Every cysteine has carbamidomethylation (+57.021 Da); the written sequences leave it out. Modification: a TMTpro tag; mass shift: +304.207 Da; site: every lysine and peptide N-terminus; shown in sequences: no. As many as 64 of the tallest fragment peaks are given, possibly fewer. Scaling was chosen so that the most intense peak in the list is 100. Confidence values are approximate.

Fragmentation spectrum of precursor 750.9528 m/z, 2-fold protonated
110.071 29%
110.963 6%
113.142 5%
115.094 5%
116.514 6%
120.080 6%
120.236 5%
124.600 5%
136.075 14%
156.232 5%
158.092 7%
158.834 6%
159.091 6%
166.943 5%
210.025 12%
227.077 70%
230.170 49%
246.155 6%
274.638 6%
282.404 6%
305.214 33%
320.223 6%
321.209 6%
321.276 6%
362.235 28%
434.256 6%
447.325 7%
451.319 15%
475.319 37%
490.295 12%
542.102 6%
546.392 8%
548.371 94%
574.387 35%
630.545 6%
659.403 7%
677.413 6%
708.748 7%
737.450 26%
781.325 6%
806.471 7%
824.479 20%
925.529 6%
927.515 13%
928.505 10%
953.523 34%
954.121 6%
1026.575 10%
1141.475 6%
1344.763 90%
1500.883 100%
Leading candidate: GIVYSEPK (0.99)
Modifications: only the fixed ones
Elemental formula: C57[13C]14H115N11[15N]4O19
Theoretical neutral mass: 1499.8845 Da
Error: +4.4 ppm
Bonds covered: 7 of 7
Precursor neutral mass: 1499.891 Da
Residues whose order the peaks leave open: none
Fragment annotation:
Imm-Y 136.075
whole tag 305.214
b1 362.235
a2 447.325
y1 451.319
b2 475.319
a3 546.392
y2 548.371
b3 574.387
y3-H2O 659.403
y3 677.413
b4 737.450
b5-H2O 806.471
b5 824.479
a6 925.529
y5 927.515
b6 953.523
y6 1026.575
precursor 1500.883

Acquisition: The digest was prepared with trypsin. What were the spectra measured on? Orbitrap Exploris 480. Fragment m/z values are singly charged equivalents where a charge could be assigned, and as recorded otherwise.